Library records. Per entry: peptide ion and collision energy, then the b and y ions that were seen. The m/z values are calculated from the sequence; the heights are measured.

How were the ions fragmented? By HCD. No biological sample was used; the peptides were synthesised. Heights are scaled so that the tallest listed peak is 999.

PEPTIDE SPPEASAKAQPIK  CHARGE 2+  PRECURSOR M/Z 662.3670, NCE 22
147.113 Th / 110 y(1)
185.092 Th / 460 b(2)
282.145 Th / 80 b(3)
357.250 Th / 210 y(3)
482.225 Th / 80 b(5)
556.345 Th / 110 y(5)
569.257 Th / 80 b(6)
570.325 Th / 729 y(11)^2+
589.314 Th / 230 b(12)^2+
618.851 Th / 310 y(12)^2+
640.294 Th / 90 b(7)
842.509 Th / 240 y(8)
913.547 Th / 160 y(9)
967.484 Th / 230 b(10)
1042.589 Th / 70 y(10)
1139.642 Th / 999 y(11)
1177.621 Th / 160 b(12)

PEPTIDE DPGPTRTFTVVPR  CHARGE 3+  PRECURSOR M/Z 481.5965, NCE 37
175.119 Th / 260 y(1)
213.087 Th / 160 b(2)
270.108 Th / 60 b(3)
272.172 Th / 220 y(2)
371.240 Th / 120 y(3)
470.309 Th / 140 y(4)
488.290 Th / 10 y(8)^2+
538.814 Th / 90 y(9)^2+
571.356 Th / 160 y(5)
587.341 Th / 420 y(10)^2+
615.851 Th / 999 y(11)^2+
664.378 Th / 40 y(12)^2+
718.425 Th / 60 y(6)
819.472 Th / 80 y(7)

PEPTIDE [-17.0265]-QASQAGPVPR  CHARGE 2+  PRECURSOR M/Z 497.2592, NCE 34
175.119 Th / 90 y(1)
183.076 Th / 60 b(2)
263.161 Th / 10 y(5)^2+
270.108 Th / 120 b(3)
272.172 Th / 599 y(2)
371.240 Th / 30 y(3)
398.167 Th / 270 b(4)
468.293 Th / 370 y(4)
469.204 Th / 190 b(5)
525.314 Th / 999 y(5)
526.226 Th / 70 b(6)
596.352 Th / 599 y(6)
724.410 Th / 30 y(7)
811.442 Th / 10 y(8)

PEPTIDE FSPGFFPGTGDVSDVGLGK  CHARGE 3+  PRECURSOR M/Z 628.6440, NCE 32
147.113 Th / 397 y(1)
204.134 Th / 602 y(2)
235.108 Th / 500 b(2)
317.218 Th / 115 y(3)
374.240 Th / 487 y(4)
473.308 Th / 653 y(5)
536.250 Th / 256 b(5)
601.307 Th / 960 y(13)^2+
674.841 Th / 192 y(14)^2+
675.367 Th / 999 y(7)
683.319 Th / 179 b(6)
774.436 Th / 563 y(8)
825.412 Th / 179 y(17)^2+
837.393 Th / 128 b(8)
889.463 Th / 500 y(9)
946.484 Th / 653 y(10)
1047.532 Th / 179 y(11)
1104.553 Th / 295 y(12)
1201.606 Th / 653 y(13)

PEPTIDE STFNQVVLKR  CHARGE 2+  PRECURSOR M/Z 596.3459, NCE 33
175.119 Th / 460 y(1)
189.087 Th / 260 b(2)
303.214 Th / 190 y(2)
336.155 Th / 40 b(3)
416.298 Th / 320 y(3)
428.772 Th / 240 y(7)^2+
450.198 Th / 110 b(4)
502.306 Th / 519 y(8)^2+
515.366 Th / 739 y(4)
552.830 Th / 100 y(9)^2+
578.257 Th / 90 b(5)
614.435 Th / 789 y(5)
677.325 Th / 50 b(6)
742.493 Th / 629 y(6)
856.536 Th / 999 y(7)
1003.605 Th / 529 y(8)